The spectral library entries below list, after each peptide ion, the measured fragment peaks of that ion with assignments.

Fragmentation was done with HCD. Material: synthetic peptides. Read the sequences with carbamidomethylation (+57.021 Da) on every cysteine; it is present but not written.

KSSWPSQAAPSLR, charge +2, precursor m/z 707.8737
109.982:2, 129.101:17, 147.112:4, 155.313:4,
156.830:3, 172.071:4, 175.117:9 y1, 200.665:5,
200.686:3, 212.630:3, 216.133:7 b2, 220.555:4,
232.506:4, 234.145:4, 240.138:3, 308.476:4,
308.510:4, 343.135:7, 370.160:7, 374.313:4,
461.248:8 a4, 463.755:8 y9^2+, 471.232:8 b4-H2O, 472.285:10 y4,
489.247:22 b4, 490.240:5, 543.324:5 y5, 550.268:5,
556.793:7 y10^2+, 596.997:4, 601.311:5, 614.355:8 y6,
614.837:5, 615.341:8, 644.319:7, 663.326:8,
672.304:5, 674.863:9, 675.362:47, 676.350:11,
677.333:5, 679.306:6, 679.458:19, 685.842:6,
687.364:9, 689.348:12, 698.362:100, 751.987:5,
796.323:5, 815.020:4, 816.463:6, 829.448:6 y8,
893.930:5, 903.722:5, 926.502:84 y9, 940.439:4,
945.478:7, 1092.906:5, 1112.574:7 y10, 1171.469:4,
1199.622:11 y11, 1200.607:6, 1286.644:22 y12, 1312.866:5
Reliability: 99%

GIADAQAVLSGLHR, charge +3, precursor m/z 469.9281
143.118:100 a2, 159.076:2 internal AD-CO, 171.113:26 b2, 175.119:5 y1,
187.071:4 internal AD, 197.128:1, 200.103:6 internal AQ, 242.150:4 b3,
257.124:1, 258.108:4 internal ADA, 271.140:3 internal AQA, 275.135:3,
285.161:2 y5^2+, 299.171:1 internal QAV, 312.177:5 y2, 315.130:4 internal DAQ,
341.703:3 y6^2+, 357.177:2 b4, 358.172:1, 368.156:2,
369.139:1, 370.208:2 internal AQAV, 386.167:11 internal ADAQ, 391.238:1 y7^2+,
413.226:1 y12^3+, 413.560:1 y12^3+ M+1, 425.262:2 y3, 426.756:4 y8^2+,
428.213:2 b5, 429.209:1, 439.194:1, 440.177:2,
457.204:10, 464.258:1 prec-NH3^3+, 468.208:1, 481.780:5 y9-H2O^2+,
482.282:17 y4, 482.773:2, 485.235:4, 490.785:7 y9^2+,
508.786:2, 511.250:1, 526.304:18 y10^2+, 528.277:1 a6,
538.262:1 b6-H2O, 539.245:2 b6-NH3, 556.272:9 b6, 569.315:32 y5,
574.813:1 y11-H2O^2+, 575.308:2 y11-NH3^2+, 583.817:22 y11^2+, 598.322:1,
610.331:6 y12-H2O^2+, 610.828:6 y12-NH3^2+, 619.336:100 y12^2+, 627.308:2 b7,
669.356:3, 682.399:44 y6, 756.386:1, 781.468:23 y7,
852.505:22 y8, 980.563:2 y9, 1063.553:1
Reliability: 99%

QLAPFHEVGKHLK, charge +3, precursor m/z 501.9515
110.071:35 immonium H, 120.081:10 immonium F, 129.102:28 y1-H2O, 130.086:9 y1-NH3,
147.113:22 y1, 175.119:12, 185.128:7 internal LA, 196.144:19,
197.128:36, 203.066:14, 214.155:23 a2, 217.133:9,
224.139:15 b2-H2O, 225.121:8 b2-NH3, 242.149:9 b2, 251.150:8 internal HL,
260.197:18 y2, 295.176:15 b3-H2O, 298.139:30, 303.212:15,
316.149:21, 338.681:26 b6-H2O^2+, 344.210:15, 387.185:13,
391.889:7, 392.226:8 b4-H2O, 397.255:19 y3, 397.892:52 y10^3+,
400.752:22, 403.202:29 b7-H2O^2+, 421.570:8 y11^3+, 432.255:14,
437.915:7, 444.266:8, 458.228:7, 474.274:54 y8^2+,
489.946:14, 492.777:10, 493.265:10, 495.948:83 prec-H2O^3+,
511.230:7 internal PFHE, 511.299:8, 523.282:13, 539.298:32 b5-H2O,
545.345:22, 547.808:32 y9^2+, 552.803:9, 558.800:10,
582.372:26 y5, 587.330:11 y10-H2O^2+, 596.334:100 y10^2+, 604.818:10,
605.318:13, 616.377:61, 622.844:10 y11-H2O^2+, 631.852:59 y11^2+,
670.359:10, 679.374:7 b12^2+, 681.441:30 y6, 687.414:79,
792.471:7 y7-H2O, 800.500:11, 810.482:30 y7, 947.539:14 y8
Reliability: 99%

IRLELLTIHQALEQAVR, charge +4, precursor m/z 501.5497
102.055:6 immonium E, 110.071:17 immonium H, 120.081:6, 129.066:5,
129.102:15, 136.076:7, 175.119:29 y1, 185.129:6 internal AL,
187.145:7 internal LT-CO, 215.139:6 internal LT, 228.140:9, 240.098:5,
249.159:5, 253.165:5 b2-NH3, 257.163:5 y2-NH3, 266.125:11 internal HQ,
274.187:18 y2, 299.212:5, 337.160:5 internal HQA, 345.224:54 y3,
352.199:9 internal TIH, 455.272:5 y4-H2O, 456.256:18 y4-NH3, 473.283:59 y4,
480.254:6 internal TIHQ, 484.326:6 a4, 508.767:5, 512.319:45 b4,
517.778:6 y9-NH3^2+, 526.286:21 y9^2+, 536.338:6 b9-H2O^2+, 545.344:26 b9^2+,
551.291:9, 553.855:18, 567.285:10, 584.316:14 y5-H2O,
585.302:8 y5-NH3, 595.374:11, 597.410:8 a5, 600.365:10 b10-H2O^2+,
602.325:36 y5, 609.372:73 b10^2+, 624.841:5 y11-NH3^2+, 625.404:55 b5,
630.897:7, 633.351:15 y11^2+, 635.885:11 b11-H2O^2+, 636.383:13 b11-NH3^2+,
644.890:100 b11^2+, 687.430:6, 698.361:5, 701.432:20 b12^2+,
715.404:7 y6, 738.486:12 b6, 765.952:11 b13^2+, 786.446:13 y7,
839.534:5 b7, 897.485:6 y8-NH3, 914.505:13 y8, 924.641:5,
934.607:5 b8-H2O, 952.620:18 b8, 1051.558:5 y9, 1089.675:6 b9
Reliability: 99%

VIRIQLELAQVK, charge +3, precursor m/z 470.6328
147.113:4 y1, 185.165:30 a2, 213.160:11 b2, 215.140:2 internal LE-CO,
227.679:2, 242.150:3 internal IQ, 243.134:7 internal LE, 246.181:7 y2,
250.189:7, 279.684:10 y5^2+, 291.708:16, 297.192:3 b5-NH3^2+,
305.705:36 b5^2+, 313.185:3 internal LAQ, 335.199:3 y6-H2O^2+, 339.736:4,
344.204:2 y6^2+, 348.250:11, 353.735:3 b6-NH3^2+, 356.228:2 y3-H2O,
357.213:2 y3-NH3, 362.248:20 b6^2+, 369.261:5 b3, 374.239:6 y3,
398.251:2 internal RIQ, 400.748:6 y7^2+, 404.258:2, 412.771:10,
417.762:2 b7-H2O^2+, 418.256:5 b7-NH3^2+, 426.769:31 b7^2+, 445.277:45 y4,
458.956:4, 464.630:10 prec-H2O^3+, 464.961:19 prec-NH3^3+, 482.345:6 b4,
483.307:7 b8^2+, 511.335:6 internal IRIQ, 518.830:2 b9^2+, 528.781:2,
558.361:90 y5, 583.843:2, 590.365:8 y10-H2O^2+, 590.861:12 y10-NH3^2+,
593.378:2 b5-NH3, 599.369:100 y10^2+, 610.404:48 b5, 610.816:6,
624.423:3, 640.378:4, 646.908:6 y11-H2O^2+, 647.403:8 y11-NH3^2+,
655.912:69 y11^2+, 669.391:8 y6-H2O, 687.404:49 y6, 695.492:2 a6,
706.464:2 b6-NH3, 723.488:26 b6, 739.449:3, 753.462:4,
782.474:2 y7-H2O, 800.488:23 y7, 835.506:3 b7-NH3, 852.530:19 b7
Reliability: 99%